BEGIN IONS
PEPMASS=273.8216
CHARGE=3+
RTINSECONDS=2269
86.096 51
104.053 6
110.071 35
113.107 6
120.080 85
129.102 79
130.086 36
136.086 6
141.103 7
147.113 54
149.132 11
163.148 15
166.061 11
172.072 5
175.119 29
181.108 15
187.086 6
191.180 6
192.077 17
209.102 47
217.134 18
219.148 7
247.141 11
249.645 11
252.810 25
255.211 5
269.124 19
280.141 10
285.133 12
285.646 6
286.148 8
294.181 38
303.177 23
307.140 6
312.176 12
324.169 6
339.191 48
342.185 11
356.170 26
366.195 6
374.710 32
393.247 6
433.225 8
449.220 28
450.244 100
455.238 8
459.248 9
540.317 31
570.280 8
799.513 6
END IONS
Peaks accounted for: {"147.113": "y1", "294.181": "y2", "393.247": "y3", "540.317": "y4", "339.191": "y5++", "374.710": "y6++", "280.141": "b3", "129.102": "y1-H2O", "130.086": "y1-NH3", "366.195": "y6-NH3++", "356.170": "int AHF", "455.238": "int AHFV", "110.071": "imm(H)", "120.080": "imm(F)"}
Putative peptide: AAHFVFK, 99%
Mods: none; Elemental formula: C41H58N10O8; Theoretical neutral mass: 818.4439 Da; Precursor error: -1.1 ppm; Matched intensity: 46%; Bonds covered: 6 of 6

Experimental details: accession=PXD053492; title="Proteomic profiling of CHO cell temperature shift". The origin of the sample is Cricetulus griseus. The sample: strain: CHO-K1 (monoclonal antibody producing); material: cells; medium: SFM-II; treatment: temperature shift to 31 °C. The proteins were cleaved with trypsin. Fragmentation by HCD; spectra measured on Orbitrap Eclipse.